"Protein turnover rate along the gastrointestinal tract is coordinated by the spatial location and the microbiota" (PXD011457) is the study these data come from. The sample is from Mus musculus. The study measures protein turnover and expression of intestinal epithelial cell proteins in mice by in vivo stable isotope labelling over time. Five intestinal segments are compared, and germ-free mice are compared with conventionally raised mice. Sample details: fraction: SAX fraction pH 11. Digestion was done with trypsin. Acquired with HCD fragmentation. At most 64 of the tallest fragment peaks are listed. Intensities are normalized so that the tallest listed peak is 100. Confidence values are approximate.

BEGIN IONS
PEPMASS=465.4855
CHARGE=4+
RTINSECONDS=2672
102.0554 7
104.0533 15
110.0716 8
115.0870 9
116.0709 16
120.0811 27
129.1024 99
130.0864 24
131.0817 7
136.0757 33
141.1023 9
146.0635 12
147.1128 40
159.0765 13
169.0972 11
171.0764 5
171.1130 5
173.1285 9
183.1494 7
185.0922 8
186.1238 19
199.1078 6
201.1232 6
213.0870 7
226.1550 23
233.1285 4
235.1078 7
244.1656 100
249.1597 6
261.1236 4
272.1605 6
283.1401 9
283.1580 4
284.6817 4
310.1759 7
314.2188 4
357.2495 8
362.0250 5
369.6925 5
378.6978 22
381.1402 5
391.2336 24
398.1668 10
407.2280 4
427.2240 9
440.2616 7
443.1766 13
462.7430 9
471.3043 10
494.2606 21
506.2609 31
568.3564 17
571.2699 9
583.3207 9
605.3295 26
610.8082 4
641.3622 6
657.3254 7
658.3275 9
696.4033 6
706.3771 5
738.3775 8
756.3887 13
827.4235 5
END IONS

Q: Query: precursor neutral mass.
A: Neutral mass = 4 × (m/z − 1.00728) = 1857.913 Da.

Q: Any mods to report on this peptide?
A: Nope.

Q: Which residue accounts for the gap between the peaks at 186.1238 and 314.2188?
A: The peaks are 128.0950 apart, matching lysine (K) with residue mass 128.0950.

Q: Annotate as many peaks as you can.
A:
imm E	102.0554
imm F	120.0811
y1-H2O+	129.1024
y1-NH3+	130.0864
y1+	147.1128
b2-NH3+	169.0972
internal PT-CO	171.1130
internal TV-CO	173.1285
internal DP-CO	185.0922
b2+	186.1238
internal PT	199.1078
internal TV	201.1232
internal DP	213.0870
y2-H2O+	226.1550
y2+	244.1656
internal PAN	283.1401
b3+	314.2188
b7-H2O++	369.6925
b7++	378.6978
y3+	391.2336
internal DPAN	398.1668
b8++	427.2240
internal PTED	443.1766
b9++	462.7430
y4+	506.2609
y5+	605.3295
b6+	641.3622
y6+	706.3771
b7-H2O+	738.3775
b7+	756.3887

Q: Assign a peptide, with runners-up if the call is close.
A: {"GKKPTEDPANDTVDFPK": "firm"}

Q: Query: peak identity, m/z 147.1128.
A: The ion y1+ gives the peak at m/z 147.1128; it corresponds to the last residue (K), charge 1+.

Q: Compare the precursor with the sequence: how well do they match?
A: The m/z should be 465.4850 in theory, so the error is +1.1 ppm.